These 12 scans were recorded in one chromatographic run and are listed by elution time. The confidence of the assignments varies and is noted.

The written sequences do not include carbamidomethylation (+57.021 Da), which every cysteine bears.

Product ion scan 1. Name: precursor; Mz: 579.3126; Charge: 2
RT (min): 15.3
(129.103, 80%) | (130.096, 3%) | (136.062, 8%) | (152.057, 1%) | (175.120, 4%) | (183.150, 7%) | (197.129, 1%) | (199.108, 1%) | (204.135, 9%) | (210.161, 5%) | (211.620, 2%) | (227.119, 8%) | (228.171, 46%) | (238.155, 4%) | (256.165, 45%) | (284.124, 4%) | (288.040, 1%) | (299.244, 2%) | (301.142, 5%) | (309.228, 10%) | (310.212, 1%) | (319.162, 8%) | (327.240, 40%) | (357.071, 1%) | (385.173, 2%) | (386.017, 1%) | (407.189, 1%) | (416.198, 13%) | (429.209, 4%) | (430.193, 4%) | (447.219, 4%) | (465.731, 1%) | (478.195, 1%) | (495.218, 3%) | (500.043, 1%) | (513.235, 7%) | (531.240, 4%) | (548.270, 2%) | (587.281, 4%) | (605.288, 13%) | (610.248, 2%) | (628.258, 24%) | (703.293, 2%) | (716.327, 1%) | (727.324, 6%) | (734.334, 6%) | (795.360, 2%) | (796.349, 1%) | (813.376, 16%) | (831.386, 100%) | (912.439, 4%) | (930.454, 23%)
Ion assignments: 204.135 = y2, 319.162 = y3, 447.219 = y4, 548.270 = y5, 605.288 = y6, 734.334 = y7, 831.386 = y8, 416.198 = y8++, 930.454 = y9, 465.731 = y9++, 228.171 = b2, 327.240 = b3, 129.103 = y1-H2O, 429.209 = y4-H2O, 430.193 = y4-NH3, 531.240 = y5-NH3, 587.281 = y6-H2O, 716.327 = y7-H2O, 813.376 = y8-H2O, 407.189 = y8-H2O++, 912.439 = y9-H2O, 210.161 = b2-H2O, 309.228 = b3-H2O, 310.212 = b3-NH3, 299.244 = a3, 197.129 = int(VP), 284.124 = int(PEG), 385.173 = int(PEGT), 513.235 = int(PEGTQ), 628.258 = int(PEGTQN[+0.9840])
Hits:
  VKVPEGTQN[+0.9840]GK (98%)
Error: +1.6 ppm
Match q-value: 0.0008
Source protein: Chaperone protein DnaJ (dnaJ, Q57AD6)

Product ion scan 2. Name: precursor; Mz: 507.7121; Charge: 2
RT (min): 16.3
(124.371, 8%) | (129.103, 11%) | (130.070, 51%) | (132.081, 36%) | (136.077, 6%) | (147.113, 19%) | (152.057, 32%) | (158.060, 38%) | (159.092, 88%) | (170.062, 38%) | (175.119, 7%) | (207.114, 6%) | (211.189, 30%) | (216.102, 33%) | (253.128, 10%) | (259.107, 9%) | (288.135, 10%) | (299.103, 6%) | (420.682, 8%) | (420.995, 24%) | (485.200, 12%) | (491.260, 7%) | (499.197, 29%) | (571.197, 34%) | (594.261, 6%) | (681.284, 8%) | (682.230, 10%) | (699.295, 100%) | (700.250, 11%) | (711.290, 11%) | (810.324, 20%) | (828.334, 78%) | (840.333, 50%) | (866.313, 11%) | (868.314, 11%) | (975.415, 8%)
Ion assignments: 147.113 = y1, 699.295 = y7, 828.334 = y8, 868.314 = b8, 129.103 = y1-H2O, 681.284 = y7-H2O, 810.324 = y8-H2O, 288.135 = a2, 499.197 = precursor-NH3++, 159.092 = imm(W)
Hits:
  WEGSGEAEK with a sodium ion in place of a proton (+21.982 Da) (unlocalised) (40%)

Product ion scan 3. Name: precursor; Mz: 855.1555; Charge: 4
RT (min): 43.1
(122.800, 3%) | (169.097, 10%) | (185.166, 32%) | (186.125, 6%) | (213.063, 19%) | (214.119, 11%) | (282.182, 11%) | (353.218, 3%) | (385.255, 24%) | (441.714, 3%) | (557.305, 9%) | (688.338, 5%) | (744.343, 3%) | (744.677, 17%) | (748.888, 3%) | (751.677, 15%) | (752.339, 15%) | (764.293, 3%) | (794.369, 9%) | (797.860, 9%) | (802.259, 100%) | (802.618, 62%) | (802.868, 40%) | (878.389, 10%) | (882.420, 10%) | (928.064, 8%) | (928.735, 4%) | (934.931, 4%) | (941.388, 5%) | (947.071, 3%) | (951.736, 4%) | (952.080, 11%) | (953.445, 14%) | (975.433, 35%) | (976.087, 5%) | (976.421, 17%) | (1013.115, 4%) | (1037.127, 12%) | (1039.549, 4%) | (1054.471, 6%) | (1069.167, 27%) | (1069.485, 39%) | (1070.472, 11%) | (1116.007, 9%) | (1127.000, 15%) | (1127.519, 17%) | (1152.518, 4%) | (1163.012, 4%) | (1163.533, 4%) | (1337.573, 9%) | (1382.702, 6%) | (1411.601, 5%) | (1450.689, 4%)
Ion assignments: 385.255 = y3, 557.305 = y5, 688.338 = y6, 882.420 = y8, 441.714 = y8++, 1054.471 = y10, 1337.573 = y13, 1450.689 = y14, 794.369 = y15++, 1116.007 = y21++, 744.343 = y21+++, 928.064 = y26+++, 951.736 = y27+++, 975.433 = y28+++, 1013.115 = y29+++, 185.166 = a2, 282.182 = int(PAL), 353.218 = int(PALA)
Hits:
  IVPALAAGGHYDPGNTHHHLGPEGDGHMGDLPR and a sodium ion in place of a proton (+21.982 Da), position not fixed by the fragments (40%)

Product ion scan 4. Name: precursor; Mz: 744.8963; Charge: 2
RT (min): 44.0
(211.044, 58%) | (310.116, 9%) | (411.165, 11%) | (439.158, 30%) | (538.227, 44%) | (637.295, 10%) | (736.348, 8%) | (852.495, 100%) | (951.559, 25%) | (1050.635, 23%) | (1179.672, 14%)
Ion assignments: 852.495 = y8, 951.559 = y9, 1050.635 = y10, 1179.672 = y11, 310.116 = b3, 439.158 = b4, 538.227 = b5, 637.295 = b6, 411.165 = a4
Hits:
  N[+0.9840]GHEVVPSSPLVPR (85%)
Error: +3.2 ppm
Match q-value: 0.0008
Source protein: Alanine--tRNA ligase (alaS, Q57CU0)

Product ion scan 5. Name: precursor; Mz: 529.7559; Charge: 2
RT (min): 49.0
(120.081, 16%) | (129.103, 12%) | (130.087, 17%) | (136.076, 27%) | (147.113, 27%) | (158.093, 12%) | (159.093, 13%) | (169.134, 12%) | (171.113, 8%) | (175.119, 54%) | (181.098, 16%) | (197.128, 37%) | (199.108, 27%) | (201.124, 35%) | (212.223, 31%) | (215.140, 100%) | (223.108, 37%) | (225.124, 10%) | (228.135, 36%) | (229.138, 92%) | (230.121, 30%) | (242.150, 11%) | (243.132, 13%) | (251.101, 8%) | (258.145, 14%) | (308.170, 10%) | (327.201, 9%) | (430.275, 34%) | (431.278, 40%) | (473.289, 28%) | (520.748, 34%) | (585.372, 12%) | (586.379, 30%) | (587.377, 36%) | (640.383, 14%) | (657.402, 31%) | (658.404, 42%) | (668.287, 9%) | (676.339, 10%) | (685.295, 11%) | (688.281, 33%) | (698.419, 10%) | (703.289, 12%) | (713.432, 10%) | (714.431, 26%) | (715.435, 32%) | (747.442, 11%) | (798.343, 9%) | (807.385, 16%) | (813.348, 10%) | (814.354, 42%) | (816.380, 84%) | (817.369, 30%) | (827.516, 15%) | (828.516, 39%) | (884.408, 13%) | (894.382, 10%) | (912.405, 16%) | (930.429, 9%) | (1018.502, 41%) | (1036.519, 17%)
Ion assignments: 147.113 = y1, 703.289 = y5, 816.380 = y6, 243.132 = b2, 912.405 = b7, 129.103 = y1-H2O, 130.087 = y1-NH3, 258.145 = y2-H2O, 225.124 = b2-H2O, 894.382 = b7-H2O, 215.140 = a2, 520.748 = precursor-H2O++, 120.081 = imm(F)
Hits:
  ELLEEFEK, carrying a sodium ion in place of a proton (+21.982 Da) at an undetermined site (35%)

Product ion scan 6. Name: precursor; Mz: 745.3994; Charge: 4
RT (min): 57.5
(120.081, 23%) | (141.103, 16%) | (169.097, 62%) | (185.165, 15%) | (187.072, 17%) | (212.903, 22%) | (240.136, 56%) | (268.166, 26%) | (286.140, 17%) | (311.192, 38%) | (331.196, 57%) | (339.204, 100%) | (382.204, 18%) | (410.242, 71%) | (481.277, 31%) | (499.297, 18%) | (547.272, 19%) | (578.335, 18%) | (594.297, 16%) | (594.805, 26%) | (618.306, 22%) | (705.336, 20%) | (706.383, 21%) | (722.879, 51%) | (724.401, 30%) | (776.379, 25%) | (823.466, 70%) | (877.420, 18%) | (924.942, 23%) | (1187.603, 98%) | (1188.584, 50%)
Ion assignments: 331.196 = y3, 547.272 = y5, 618.306 = y6, 705.336 = y7, 776.379 = y8, 877.420 = y9, 1187.603 = y13, 594.297 = y13++, 499.297 = b5, 410.242 = b4-H2O, 481.277 = b5-H2O, 724.401 = b8-H2O, 823.466 = b9-H2O, 141.103 = int(PA-CO), 169.097 = int(PA), 240.136 = int(APA), 268.166 = int(PAV), 339.204 = int(PAVA)
Hits:
  VTVQAAATVMPAVAPAAVAAPAAATASASEPSK selected as M+1 (90%)
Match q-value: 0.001
Source protein: Biotin carboxyl carrier protein of acetyl-CoA carboxylase (accB, Q57DK2)

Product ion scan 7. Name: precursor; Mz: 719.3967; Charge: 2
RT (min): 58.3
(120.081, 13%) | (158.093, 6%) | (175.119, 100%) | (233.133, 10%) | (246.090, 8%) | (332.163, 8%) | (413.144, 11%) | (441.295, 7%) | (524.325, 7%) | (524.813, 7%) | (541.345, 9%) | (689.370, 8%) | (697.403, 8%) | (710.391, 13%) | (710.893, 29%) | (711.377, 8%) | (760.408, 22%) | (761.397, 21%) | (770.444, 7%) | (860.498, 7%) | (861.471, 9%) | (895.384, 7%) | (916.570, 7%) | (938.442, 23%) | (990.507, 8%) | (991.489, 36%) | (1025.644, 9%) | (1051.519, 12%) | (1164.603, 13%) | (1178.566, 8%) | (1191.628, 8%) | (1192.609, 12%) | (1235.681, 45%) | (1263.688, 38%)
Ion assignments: none
Hits: no reliable match

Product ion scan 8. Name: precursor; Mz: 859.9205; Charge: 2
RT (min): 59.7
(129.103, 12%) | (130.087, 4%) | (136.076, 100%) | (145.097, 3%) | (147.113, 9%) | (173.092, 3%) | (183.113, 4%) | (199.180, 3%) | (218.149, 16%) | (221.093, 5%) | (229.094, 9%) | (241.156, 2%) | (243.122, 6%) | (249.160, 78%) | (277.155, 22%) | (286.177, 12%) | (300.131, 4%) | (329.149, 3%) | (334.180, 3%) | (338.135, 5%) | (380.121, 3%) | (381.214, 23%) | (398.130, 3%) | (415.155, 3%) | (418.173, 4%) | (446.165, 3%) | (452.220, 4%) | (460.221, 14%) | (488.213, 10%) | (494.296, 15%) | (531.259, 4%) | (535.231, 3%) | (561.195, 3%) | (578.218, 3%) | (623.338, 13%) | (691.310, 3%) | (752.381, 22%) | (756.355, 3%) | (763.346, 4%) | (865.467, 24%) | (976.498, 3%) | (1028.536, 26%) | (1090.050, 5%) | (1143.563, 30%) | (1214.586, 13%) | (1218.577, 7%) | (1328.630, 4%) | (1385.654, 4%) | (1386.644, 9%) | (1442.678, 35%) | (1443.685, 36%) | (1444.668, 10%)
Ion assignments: 147.113 = y1, 218.149 = y2, 381.214 = y3, 494.296 = y4, 623.338 = y5, 752.381 = y6, 865.467 = y7, 1028.536 = y8, 1143.563 = y9, 1214.586 = y10, 1328.630 = y11, 1385.654 = y12, 1442.678 = y13, 277.155 = b2, 334.180 = b3, 691.310 = b7, 129.103 = y1-H2O, 130.087 = y1-NH3, 488.213 = b5-NH3, 249.160 = a2, 221.093 = int(YG), 229.094 = int(GGN), 300.131 = int(GGNA), 136.076 = imm(Y), 1443.685 = y13 M+1
Hits:
  LYGGNADYIEELYAK (99%)
Error: +3.8 ppm
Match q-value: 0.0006
Source protein: 2-oxoglutarate dehydrogenase E1 component (sucA, Q57AX5)

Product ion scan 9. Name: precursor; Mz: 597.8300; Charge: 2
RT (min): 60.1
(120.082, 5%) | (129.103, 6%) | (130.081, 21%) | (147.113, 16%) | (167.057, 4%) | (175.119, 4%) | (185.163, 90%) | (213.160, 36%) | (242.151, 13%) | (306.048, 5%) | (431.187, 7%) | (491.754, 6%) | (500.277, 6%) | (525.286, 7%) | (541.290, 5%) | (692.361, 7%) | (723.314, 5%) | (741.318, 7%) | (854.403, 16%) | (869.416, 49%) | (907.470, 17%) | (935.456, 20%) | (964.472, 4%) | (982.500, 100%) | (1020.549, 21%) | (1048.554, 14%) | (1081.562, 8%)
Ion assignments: 147.113 = y1, 869.416 = y8, 982.500 = y9, 491.754 = y9++, 1081.562 = y10, 541.290 = y10++, 213.160 = b2, 692.361 = b7, 935.456 = b9, 1048.554 = b10, 129.103 = y1-H2O, 185.163 = a2, 907.470 = a9, 1020.549 = a10
Hits:
  LVLGTADGWLK plus a sodium ion in place of a proton (+21.982 Da), site not determined (90%)
Source protein: 3-hydroxydecanoyl-[acyl-carrier-protein] dehydratase (fabA, Q57A93)

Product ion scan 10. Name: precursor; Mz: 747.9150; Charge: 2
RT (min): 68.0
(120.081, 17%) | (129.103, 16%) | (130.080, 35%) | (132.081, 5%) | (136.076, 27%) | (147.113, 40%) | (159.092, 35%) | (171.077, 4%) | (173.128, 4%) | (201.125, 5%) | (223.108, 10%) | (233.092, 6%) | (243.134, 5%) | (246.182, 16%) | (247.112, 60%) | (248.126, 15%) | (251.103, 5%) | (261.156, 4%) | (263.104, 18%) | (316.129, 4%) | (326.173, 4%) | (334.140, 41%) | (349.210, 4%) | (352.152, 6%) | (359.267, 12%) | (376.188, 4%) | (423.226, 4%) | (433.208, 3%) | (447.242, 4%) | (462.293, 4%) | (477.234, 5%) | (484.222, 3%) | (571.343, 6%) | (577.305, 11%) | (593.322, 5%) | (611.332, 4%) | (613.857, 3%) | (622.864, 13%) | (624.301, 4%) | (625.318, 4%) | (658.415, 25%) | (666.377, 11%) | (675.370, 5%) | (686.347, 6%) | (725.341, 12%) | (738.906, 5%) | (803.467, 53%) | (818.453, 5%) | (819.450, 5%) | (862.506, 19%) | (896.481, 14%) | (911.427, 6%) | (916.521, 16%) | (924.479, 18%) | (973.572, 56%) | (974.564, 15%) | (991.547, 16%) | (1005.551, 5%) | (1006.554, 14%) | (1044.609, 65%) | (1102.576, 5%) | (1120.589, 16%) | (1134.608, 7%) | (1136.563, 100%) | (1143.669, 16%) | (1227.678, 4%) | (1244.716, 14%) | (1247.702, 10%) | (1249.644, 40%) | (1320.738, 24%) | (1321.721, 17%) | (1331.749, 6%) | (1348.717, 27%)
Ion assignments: 147.113 = y1, 246.182 = y2, 359.267 = y3, 593.322 = y5, 803.467 = y7, 973.572 = y9, 1044.609 = y10, 1143.669 = y11, 1244.716 = y12, 622.864 = y12++, 1331.749 = y13, 666.377 = y13++, 251.103 = b2, 352.152 = b3, 1136.563 = b11, 1249.644 = b12, 1348.717 = b13, 129.103 = y1-H2O, 613.857 = y12-H2O++, 233.092 = b2-H2O, 334.140 = b3-H2O, 433.208 = b4-H2O, 223.108 = a2, 738.906 = precursor-H2O++, 173.128 = int(TV-CO), 201.125 = int(TV), 136.076 = imm(Y)
Hits:
  YSTVAGIPLPDLVK plus a sodium ion in place of a proton (+21.982 Da), site not determined (90%)
Source protein: Malate dehydrogenase (mdh, Q57AX1)

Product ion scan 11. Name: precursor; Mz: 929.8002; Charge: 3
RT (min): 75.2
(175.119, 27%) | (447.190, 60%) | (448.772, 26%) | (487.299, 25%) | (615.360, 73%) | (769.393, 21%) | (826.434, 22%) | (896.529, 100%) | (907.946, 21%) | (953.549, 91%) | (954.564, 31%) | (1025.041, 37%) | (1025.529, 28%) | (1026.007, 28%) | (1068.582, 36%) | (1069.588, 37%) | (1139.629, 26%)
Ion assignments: 175.119 = y1, 487.299 = y5, 615.360 = y6, 896.529 = y9, 448.772 = y9++, 953.549 = y10, 1068.582 = y11, 1139.629 = y12, 826.434 = b9, 447.190 = int(PFSD), 1069.588 = y11 M+1
Hits:
  AGADVIELGMPFSDPM[+15.9949]ADGPAIQAAGLR selected as M+1 (50%)
  AGADVIELGM[+15.9949]PFSDPMADGPAIQAAGLR selected as M+1 (40%)
Source protein: Tryptophan synthase alpha chain (trpA, Q57AF2)

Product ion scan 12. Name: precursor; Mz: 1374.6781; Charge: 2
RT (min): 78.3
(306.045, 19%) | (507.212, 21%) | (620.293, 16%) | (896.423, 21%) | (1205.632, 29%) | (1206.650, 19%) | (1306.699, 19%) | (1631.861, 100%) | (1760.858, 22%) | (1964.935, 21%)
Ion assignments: 896.423 = y8, 1205.632 = y11, 1306.699 = y12, 1631.861 = y15, 507.212 = b4, 620.293 = b5
Hits:
  EVYDLYGFEPVETPLVEYTDALGK selected as M+1 (90%)
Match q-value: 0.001
Source protein: Histidine--tRNA ligase (hisS, Q579Q8)

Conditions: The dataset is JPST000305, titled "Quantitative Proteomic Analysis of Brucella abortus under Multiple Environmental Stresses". The biological material was derived from Brucella abortus. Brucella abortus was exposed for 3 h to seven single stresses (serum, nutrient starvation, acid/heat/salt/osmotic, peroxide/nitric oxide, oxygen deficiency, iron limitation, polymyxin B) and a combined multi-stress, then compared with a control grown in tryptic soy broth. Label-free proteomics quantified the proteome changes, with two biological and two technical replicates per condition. Recorded for this sample: strain: 104-M; material: cells. The protease here was trypsin. Which instrument? Q Exactive.